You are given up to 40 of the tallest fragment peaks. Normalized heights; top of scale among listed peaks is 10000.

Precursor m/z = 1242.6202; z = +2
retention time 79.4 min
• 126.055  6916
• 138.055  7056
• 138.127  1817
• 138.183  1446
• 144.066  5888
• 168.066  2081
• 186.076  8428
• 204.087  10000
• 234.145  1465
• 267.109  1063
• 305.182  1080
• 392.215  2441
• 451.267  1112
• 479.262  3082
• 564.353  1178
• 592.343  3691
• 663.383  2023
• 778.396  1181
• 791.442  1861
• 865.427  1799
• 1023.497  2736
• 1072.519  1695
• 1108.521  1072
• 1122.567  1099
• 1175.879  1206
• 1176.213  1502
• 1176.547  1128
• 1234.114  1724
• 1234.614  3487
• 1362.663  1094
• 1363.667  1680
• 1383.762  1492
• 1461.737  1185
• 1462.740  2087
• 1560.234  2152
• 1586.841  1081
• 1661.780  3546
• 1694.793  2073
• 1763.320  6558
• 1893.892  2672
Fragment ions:
y2: 234.145
y3: 305.182
y4: 392.215
y8: 778.396
y9: 865.427
y11: 1023.497
y12: 1122.567
b4: 479.262
b5: 592.343
b6: 663.383
b7: 791.442
b12: 1362.663
b13: 1461.737
a4: 451.267
a5: 564.353
b12 iso1: 1363.667
b13 iso1: 1462.740
Leading candidate: IVEHLAQGEQQEVSASGESLSASK
Estimated probability: 90%
Elemental formula: C103H170N30O41
Calculated mass: 2483.2140 Da
Explained intensity: 29%
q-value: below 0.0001
Residues whose order the peaks leave open: I1-H4, G8-E12, S14-A15, G17-L20, S23-K24

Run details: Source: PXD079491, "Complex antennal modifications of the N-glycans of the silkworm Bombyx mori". Origin (species): Bombyx mori. Silkworm proteins, HILIC-enriched and trypsin-digested in solution (or gel bands in-gel digested), run on an Ultimate 3000 nano-HPLC with PepMap precolumn and a Q Exactive HF by LC-MS/MS. Sample details: extract: HILIC glycopeptide enrichment, trypsin in-solution digest. Digestion of the proteins employed trypsin. The measurements used Q Exactive HF as the mass spectrometer and HCD for fragmentation.